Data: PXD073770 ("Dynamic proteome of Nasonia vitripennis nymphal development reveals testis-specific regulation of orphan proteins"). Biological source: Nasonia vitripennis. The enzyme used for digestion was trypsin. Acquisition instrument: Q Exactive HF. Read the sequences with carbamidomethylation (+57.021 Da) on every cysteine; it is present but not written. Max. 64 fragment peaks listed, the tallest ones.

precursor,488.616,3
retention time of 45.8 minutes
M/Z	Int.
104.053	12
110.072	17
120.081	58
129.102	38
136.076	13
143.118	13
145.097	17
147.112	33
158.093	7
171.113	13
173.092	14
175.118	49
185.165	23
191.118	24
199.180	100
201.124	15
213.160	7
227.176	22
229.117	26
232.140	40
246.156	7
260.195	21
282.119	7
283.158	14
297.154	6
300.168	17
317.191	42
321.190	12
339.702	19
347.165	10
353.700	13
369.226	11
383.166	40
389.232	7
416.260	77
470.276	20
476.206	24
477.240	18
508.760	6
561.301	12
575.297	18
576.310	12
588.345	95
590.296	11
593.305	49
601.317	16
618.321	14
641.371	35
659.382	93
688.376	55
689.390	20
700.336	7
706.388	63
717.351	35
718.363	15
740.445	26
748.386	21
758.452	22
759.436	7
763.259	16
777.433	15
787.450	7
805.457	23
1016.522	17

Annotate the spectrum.
175.118 = y1, 246.156 = y2, 317.191 = y3, 416.260 = y4, 588.345 = y6, 659.382 = y7, 758.452 = y8, 282.119 = b3, 383.166 = b4, 593.305 = b6, 297.154 = b6 2+, 706.388 = b7, 353.700 = b7 2+, 805.457 = b8, 158.093 = y1-NH3, 300.168 = y3-NH3, 470.276 = y5-NH3, 641.371 = y7-H2O, 321.190 = y7-H2O 2+, 740.445 = y8-H2O, 575.297 = b6-H2O, 688.376 = b7-H2O, 787.450 = b8-H2O, 143.118 = VA-CO internal, 145.097 = AT-CO internal, 171.113 = VA internal, 173.092 = AT internal, 185.165 = LV-CO internal, 199.180 = IL-CO internal, 213.160 = LV internal, 227.176 = IL internal, 110.072 = imm H

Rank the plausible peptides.
SGHTPILVATAVAAR
Est. probability: 99%